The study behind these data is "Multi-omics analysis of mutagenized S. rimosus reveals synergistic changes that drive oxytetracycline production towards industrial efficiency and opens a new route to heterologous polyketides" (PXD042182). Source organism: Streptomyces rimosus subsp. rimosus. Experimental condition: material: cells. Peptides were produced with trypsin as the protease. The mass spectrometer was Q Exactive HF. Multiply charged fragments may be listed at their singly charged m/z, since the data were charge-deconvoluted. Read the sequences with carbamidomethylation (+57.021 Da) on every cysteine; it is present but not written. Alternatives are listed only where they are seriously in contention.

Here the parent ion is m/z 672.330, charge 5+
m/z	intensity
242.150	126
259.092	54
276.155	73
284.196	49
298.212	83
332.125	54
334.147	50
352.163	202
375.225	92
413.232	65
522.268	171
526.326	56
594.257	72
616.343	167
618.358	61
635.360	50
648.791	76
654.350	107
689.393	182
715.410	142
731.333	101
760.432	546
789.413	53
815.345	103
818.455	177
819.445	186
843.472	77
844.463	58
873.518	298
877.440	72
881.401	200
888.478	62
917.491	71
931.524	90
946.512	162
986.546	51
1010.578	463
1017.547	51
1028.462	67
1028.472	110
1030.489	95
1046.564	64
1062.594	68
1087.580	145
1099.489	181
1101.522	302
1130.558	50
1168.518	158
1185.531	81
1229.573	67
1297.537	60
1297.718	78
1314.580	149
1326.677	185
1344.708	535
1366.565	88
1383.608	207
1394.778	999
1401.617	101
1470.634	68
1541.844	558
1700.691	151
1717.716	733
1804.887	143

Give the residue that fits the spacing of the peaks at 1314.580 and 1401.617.
A difference of 87.037 is observed; it matches serine (S), residue mass 87.032.

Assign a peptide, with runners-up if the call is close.
DVHPNDHVNASQSSNDVFPSSIHIAATAAVTR
How sure: confident

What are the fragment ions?
y6+: 618.36
y7+: 689.39
y8+: 760.43
y9+: 873.52
y10+: 1010.58
y11+++: 375.23
y13+: 1297.72
y14+: 1394.78
y15+: 1541.84
b3+: 352.16
b7+: 815.35
b9+: 1028.46
b10+: 1099.49
b12+: 1314.58
b13+: 1401.62
b16+: 1717.72
b11-H2O+: 1168.52
b12-H2O++: 648.79
b13-H2O+: 1383.61
b14-H2O+: 1470.63
b16-NH3+: 1700.69
int AAV: 242.15
int PSSIH: 522.27

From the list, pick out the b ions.
b3, b7, b9, b10, b12, b13 and b16.